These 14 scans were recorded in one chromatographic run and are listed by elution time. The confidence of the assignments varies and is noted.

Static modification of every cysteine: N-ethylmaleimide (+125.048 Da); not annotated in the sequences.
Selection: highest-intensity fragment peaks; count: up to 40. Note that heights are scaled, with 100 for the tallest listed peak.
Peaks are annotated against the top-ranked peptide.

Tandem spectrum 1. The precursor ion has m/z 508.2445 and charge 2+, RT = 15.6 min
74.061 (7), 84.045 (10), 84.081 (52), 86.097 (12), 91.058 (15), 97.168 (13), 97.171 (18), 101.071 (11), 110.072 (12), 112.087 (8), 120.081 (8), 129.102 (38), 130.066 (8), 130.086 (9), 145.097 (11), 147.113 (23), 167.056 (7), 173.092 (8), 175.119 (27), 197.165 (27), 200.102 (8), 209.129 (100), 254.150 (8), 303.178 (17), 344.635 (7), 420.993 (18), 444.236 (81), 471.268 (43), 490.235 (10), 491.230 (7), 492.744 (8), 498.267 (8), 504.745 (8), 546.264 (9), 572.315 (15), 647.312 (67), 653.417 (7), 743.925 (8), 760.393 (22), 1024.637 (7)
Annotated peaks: 175.119 -> y(1) +R, 303.178 -> y(2) +Q, 471.268 -> y(4) +PA, 572.315 -> y(5) +T, 74.061 -> imm(T), 84.045 -> imm(E-H2O), 101.071 -> imm(Q), 112.087 -> imm(R-NH3)
Match: EDAQTPAQR (more likely than not)

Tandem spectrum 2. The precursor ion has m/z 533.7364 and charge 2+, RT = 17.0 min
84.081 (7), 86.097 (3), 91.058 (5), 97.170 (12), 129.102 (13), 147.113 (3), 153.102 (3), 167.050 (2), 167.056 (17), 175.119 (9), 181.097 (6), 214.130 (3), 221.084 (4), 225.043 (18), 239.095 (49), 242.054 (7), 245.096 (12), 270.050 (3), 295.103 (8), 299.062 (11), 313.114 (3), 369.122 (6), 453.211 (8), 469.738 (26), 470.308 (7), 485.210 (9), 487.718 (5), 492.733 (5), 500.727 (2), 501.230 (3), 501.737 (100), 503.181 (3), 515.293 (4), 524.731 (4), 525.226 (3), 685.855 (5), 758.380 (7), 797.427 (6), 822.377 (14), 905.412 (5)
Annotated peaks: -
Match: no confident match

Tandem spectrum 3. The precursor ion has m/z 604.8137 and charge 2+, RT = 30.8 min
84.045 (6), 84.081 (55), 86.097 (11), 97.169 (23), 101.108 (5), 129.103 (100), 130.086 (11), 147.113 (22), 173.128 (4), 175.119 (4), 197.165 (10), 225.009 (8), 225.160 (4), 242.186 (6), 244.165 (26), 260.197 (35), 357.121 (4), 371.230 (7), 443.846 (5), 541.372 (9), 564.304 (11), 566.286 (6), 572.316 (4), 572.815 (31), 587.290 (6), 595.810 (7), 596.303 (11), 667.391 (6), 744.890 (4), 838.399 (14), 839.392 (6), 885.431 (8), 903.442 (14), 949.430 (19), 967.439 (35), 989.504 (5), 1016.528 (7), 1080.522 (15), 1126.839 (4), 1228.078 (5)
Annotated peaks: 147.113 -> y(1) +K, 260.197 -> y(2) +L, 838.399 -> y(7), 967.439 -> y(8) +E, 1080.522 -> y(9) +I, 242.186 -> b(2) +KI, 371.230 -> b(3) +E, 949.430 -> b(8), 129.103 -> y(1)-H2O, 130.086 -> y(1)-NH3, 903.442 -> y(8)-CH4SO, 1016.528 -> y(9)-CH4SO, 225.160 -> b(2)-NH3, 885.431 -> b(8)-CH4SO, 101.108 -> a(1), 572.815 -> precursor-CH4SO++, 595.810 -> precursor-H2O++, 596.303 -> precursor-NH3++, 84.045 -> imm(E-H2O), 84.081 -> imm(K-NH3), 86.097 -> imm(L/I)
Match: KIETSM[+15.9949]QDLK (highly likely)
Explained intensity: 74% | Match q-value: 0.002

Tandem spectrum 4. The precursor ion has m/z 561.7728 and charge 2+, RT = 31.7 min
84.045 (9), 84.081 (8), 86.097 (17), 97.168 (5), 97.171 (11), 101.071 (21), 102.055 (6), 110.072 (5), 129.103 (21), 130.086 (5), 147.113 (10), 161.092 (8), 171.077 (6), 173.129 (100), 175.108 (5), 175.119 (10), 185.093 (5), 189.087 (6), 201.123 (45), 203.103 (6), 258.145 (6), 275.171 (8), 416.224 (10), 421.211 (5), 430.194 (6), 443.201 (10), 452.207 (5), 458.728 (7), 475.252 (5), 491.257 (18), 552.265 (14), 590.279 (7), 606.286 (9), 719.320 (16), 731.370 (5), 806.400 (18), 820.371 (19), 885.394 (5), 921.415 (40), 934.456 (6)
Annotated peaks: -
Match: no confident match

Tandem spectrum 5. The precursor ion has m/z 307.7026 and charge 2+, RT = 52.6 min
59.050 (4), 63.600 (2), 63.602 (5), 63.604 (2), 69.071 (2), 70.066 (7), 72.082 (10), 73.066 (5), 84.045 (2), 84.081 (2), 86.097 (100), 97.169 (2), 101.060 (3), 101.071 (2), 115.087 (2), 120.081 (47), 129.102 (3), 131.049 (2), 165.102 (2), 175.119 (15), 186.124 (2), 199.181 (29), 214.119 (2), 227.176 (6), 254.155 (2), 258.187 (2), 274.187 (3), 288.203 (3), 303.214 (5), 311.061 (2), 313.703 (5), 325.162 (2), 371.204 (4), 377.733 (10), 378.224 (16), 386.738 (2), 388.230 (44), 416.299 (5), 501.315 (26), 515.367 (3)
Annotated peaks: -
Match: not identified

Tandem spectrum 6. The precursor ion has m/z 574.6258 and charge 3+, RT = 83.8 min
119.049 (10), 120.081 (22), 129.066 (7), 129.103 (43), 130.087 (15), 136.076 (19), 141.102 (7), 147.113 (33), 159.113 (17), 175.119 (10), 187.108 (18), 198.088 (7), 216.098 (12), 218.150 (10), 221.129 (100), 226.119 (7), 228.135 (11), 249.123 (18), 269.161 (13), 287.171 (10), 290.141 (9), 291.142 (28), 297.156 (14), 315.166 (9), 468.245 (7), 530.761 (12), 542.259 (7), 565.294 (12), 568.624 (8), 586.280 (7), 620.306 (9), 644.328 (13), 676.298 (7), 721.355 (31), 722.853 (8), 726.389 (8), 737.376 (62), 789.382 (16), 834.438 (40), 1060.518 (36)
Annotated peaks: 147.113 -> y(1) +K, 218.150 -> y(2) +A, 1060.518 -> y(9), 530.761 -> y(9)++, 644.328 -> y(11)++ +VQ, 737.376 -> y(13)++ +SV, 249.123 -> b(2) +TF, 129.103 -> y(1)-H2O, 130.087 -> y(1)-NH3, 586.280 -> y(10)-NH3++, 221.129 -> a(2), 568.624 -> precursor-H2O+++, 159.113 -> int(SV-CO), 187.108 -> int(SV), 226.119 -> int(QP), 228.135 -> int(VQ), 120.081 -> imm(F)
Match: TFSVVQPTKEEEEAK (highly likely)
Explained intensity: 59% | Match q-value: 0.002 | Species: Drosophila melanogaster

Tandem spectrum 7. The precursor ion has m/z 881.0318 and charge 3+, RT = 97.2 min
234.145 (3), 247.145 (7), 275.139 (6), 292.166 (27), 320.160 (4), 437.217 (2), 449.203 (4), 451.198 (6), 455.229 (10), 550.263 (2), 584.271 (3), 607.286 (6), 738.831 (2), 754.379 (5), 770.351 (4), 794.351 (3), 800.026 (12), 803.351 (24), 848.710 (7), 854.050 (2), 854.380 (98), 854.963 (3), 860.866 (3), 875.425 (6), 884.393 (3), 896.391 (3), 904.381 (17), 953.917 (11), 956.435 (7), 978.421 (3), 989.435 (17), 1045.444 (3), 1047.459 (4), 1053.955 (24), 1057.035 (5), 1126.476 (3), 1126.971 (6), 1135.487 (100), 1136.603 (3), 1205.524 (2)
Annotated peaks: -
Match: unknown

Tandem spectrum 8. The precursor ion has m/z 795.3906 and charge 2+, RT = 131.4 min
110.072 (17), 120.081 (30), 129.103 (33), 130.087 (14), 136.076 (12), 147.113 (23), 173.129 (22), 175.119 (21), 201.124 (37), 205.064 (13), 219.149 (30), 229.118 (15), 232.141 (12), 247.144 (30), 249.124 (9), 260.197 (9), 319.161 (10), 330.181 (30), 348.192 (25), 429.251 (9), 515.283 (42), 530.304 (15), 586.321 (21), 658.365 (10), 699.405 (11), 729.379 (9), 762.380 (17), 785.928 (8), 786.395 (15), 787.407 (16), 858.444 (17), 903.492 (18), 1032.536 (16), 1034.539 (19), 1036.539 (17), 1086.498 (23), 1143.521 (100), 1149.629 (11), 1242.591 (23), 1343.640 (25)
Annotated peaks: -
Match: unidentified

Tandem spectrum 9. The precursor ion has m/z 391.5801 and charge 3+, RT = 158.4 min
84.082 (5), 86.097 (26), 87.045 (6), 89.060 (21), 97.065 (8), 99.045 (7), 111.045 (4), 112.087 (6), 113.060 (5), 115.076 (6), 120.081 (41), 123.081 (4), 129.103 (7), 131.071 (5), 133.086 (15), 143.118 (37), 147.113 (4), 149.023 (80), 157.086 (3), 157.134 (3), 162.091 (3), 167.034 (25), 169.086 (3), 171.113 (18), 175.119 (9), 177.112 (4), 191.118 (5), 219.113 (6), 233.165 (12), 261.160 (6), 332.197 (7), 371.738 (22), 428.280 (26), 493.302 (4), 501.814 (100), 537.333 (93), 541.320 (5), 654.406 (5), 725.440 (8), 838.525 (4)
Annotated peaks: 175.119 -> y(1) +R, 371.738 -> y(6)++, 428.280 -> y(7)++ +L, 501.814 -> y(8)++ +F, 537.333 -> y(9)++ +A, 171.113 -> b(2) +VA, 541.320 -> y(4)-NH3, 654.406 -> y(5)-NH3, 725.440 -> y(6)-NH3, 838.525 -> y(7)-NH3, 493.302 -> y(8)-NH3++, 143.118 -> a(2), 191.118 -> int(AF-CO), 219.113 -> int(AF), 233.165 -> int(FL-CO), 261.160 -> int(FL), 332.197 -> int(AFL), 86.097 -> imm(L/I), 112.087 -> imm(R-NH3), 120.081 -> imm(F)
Match: VAFLALLNRR (almost certain)
Explained intensity: 67% | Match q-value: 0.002 | Species: Drosophila melanogaster

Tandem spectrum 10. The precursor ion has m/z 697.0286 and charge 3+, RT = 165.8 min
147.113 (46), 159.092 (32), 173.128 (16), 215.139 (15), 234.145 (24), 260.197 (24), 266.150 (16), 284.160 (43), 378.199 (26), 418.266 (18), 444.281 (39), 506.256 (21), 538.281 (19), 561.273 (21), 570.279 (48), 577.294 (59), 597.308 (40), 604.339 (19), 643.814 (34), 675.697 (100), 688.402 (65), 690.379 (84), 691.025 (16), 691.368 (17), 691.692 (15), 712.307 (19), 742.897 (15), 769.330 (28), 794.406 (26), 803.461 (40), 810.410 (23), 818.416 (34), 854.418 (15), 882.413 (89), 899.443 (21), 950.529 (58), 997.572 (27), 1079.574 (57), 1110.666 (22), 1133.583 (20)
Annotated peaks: -
Match: unknown

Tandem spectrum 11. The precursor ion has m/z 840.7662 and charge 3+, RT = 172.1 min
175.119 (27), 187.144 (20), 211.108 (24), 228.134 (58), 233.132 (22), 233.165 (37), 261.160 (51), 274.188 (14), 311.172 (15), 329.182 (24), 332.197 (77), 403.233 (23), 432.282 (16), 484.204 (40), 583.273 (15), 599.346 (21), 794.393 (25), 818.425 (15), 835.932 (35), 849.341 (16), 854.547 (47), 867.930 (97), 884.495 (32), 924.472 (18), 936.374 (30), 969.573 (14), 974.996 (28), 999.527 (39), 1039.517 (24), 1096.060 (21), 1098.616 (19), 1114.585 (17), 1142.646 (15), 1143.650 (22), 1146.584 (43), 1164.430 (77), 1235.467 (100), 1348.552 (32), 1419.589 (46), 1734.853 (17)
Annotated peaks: -
Match: no reliable match
Some peaks fit a peptide that may have been co-isolated: LFALACSSECETR (2+, m/z 840.37): 175.119 -> y(1), 261.160 -> b(2), 332.197 -> b(3), 849.341 -> y(6), 936.374 -> y(7), 1164.430 -> y(8), 1235.467 -> y(9), 1348.552 -> y(10), 1419.589 -> y(11)

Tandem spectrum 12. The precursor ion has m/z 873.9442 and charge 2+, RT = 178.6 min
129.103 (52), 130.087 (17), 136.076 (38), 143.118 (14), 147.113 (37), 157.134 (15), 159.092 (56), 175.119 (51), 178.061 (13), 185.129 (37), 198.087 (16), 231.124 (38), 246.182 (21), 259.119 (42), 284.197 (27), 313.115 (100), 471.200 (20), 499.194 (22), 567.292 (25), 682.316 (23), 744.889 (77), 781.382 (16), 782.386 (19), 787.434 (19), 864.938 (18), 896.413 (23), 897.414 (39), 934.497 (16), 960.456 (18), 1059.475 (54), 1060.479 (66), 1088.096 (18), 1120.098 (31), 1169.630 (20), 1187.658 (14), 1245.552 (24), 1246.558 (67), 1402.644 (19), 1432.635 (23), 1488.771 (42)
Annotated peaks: -
Match: none found

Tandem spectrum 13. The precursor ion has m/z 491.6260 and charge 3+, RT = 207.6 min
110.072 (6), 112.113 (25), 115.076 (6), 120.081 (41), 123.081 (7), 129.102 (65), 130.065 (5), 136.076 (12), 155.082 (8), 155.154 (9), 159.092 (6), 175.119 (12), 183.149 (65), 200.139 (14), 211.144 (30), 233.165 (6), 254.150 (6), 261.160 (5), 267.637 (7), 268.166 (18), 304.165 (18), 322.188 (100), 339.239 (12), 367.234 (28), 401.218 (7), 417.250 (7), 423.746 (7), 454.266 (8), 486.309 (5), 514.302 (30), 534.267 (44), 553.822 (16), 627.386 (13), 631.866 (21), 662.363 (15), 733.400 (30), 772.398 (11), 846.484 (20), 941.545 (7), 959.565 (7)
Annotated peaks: -
Match: no peptide assigned

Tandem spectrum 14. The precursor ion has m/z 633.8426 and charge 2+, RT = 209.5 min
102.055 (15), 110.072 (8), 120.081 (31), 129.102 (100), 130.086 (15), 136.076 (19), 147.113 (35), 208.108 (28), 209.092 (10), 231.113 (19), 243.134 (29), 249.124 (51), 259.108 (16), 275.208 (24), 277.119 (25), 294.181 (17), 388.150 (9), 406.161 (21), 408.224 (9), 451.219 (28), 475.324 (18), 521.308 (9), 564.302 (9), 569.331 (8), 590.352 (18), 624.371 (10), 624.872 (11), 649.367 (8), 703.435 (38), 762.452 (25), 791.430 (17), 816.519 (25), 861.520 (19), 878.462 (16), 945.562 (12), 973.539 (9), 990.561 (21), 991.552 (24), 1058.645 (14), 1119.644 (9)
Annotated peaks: -
Match: unidentified

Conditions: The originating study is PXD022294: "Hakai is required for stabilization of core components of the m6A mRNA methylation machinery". The sample material stems from Drosophila melanogaster. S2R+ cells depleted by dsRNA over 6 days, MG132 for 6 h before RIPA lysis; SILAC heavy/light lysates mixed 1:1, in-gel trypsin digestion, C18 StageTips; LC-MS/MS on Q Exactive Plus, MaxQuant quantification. Proteins were subjected to digestion with trypsin. Note that the data were acquired on Q Exactive Plus with HCD fragmentation.